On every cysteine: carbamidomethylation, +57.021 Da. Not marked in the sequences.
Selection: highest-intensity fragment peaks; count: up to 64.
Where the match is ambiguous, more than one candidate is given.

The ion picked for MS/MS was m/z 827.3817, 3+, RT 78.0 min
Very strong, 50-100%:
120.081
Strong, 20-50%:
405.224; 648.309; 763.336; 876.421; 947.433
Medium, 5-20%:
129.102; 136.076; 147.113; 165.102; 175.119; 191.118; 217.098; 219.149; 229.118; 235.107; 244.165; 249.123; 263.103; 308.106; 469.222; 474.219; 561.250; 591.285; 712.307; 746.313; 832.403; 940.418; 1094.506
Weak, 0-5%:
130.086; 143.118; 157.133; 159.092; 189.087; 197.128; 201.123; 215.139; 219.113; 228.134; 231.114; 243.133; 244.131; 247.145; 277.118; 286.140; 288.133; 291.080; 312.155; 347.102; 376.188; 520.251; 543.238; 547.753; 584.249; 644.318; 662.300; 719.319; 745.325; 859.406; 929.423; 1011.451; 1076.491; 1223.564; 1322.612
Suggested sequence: STDKETGLDFVEFALN(deam)GADFM(ox)R [95%]
Modifications: deamidation on N16 and oxidation on M21
Calculated mass: 2479.1213 Da
Error: +0.8 ppm
Explained intensity: 76%
Backbone bonds with an ion: 14 of 21
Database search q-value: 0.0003
Protein's organism: Treponema denticola
Neutral mass: 2479.123 Da
Fragment assignments:
- 120.081: imm F
- 175.119: y1
- 189.087: b2
- 191.118: FA-CO internal
- 201.123: LD-CO internal
- 219.113: FA internal
- 219.149: FV-CO internal
- 229.118: LD internal
- 235.107: DF-CO internal
- 244.131: DK internal
- 247.145: FV internal
- 249.123: EF-CO internal
- 263.103: DF internal
- 277.118: EF internal
- 286.140: GLD internal
- 376.188: LDF internal
- 405.224: y3-CH4SO
- 469.222: y3
- 474.219: b9++
- 520.251: y4-CH4SO
- 543.238: b5-H2O
- 547.753: b10++
- 561.250: b5
- 584.249: y4
- 591.285: y5-CH4SO
- 648.309: y6-CH4SO
- 662.300: b6
- 712.307: y6
- 719.319: b7
- 763.336: y7-CH4SO
- 832.403: b8
- 876.421: y8-CH4SO
- 929.423: b9-H2O
- 940.418: y8
- 947.433: b9
- 1011.451: y9
- 1076.491: b10-H2O
- 1094.506: b10
- 1223.564: y11-CH4SO
- 1322.612: b12

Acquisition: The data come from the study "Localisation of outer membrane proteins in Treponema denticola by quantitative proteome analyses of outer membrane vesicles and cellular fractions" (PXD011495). The sample derives from Treponema denticola ATCC 35405. The sample: strain: ATCC 35405. Digest: trypsin. Recorded on Q Exactive.